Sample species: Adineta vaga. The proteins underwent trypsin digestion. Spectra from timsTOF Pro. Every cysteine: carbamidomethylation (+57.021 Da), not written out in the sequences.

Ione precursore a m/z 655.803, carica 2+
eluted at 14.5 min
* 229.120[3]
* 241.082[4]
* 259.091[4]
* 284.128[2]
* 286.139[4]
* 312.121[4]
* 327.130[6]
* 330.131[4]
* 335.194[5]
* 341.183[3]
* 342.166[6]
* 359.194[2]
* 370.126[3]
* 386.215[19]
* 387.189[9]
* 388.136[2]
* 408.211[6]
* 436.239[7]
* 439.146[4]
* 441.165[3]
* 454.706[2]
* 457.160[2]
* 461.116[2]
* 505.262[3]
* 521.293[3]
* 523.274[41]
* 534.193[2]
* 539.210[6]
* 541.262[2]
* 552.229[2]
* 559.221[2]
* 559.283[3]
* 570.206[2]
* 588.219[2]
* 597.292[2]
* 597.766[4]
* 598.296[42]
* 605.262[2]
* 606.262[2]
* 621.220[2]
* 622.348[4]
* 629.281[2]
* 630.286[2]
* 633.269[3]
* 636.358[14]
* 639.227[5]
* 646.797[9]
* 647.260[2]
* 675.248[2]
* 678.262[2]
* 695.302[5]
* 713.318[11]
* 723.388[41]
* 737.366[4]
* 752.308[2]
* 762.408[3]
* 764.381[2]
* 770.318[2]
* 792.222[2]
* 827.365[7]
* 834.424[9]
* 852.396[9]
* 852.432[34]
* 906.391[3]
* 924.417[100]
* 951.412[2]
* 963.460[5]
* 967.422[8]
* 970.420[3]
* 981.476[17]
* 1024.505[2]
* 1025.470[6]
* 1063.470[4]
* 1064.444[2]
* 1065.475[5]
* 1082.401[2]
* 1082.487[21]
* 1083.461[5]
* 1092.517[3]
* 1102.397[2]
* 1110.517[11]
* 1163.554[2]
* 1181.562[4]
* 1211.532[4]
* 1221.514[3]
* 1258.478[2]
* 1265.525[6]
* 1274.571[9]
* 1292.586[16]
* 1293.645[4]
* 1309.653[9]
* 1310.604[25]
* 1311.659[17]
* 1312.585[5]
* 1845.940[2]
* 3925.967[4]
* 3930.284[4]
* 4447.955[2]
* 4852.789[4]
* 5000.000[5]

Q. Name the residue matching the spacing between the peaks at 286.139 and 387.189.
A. The gap amounts to 101.050; the matching residue is threonine (T) at residue mass 101.048.

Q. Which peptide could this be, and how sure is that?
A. VEGTPNDPDPNR
P(correct): 99%

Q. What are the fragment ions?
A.
- 229.12: b2
- 286.14: b3
- 327.13: int(PND)
- 359.19: a4
- 386.22: y3
- 387.19: b4
- 539.21: int(PNDPD)
- 598.30: y5
- 606.26: y11 2+
- 646.80: p-H2O 2+
- 695.30: b7-H2O
- 713.32: b7
- 827.37: y7
- 924.42: y8
- 1025.47: y9
- 1082.49: y10
- 1211.53: y11
- 1310.60: p

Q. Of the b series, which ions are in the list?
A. b2, b3, b4 and b7.

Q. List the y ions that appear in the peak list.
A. y3, y5, y7, y8, y9, y10 and y11.

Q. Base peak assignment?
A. The ion observed at m/z 924.417 is y8. It represents the last 8 residues (PNDPDPNR), charge 1+.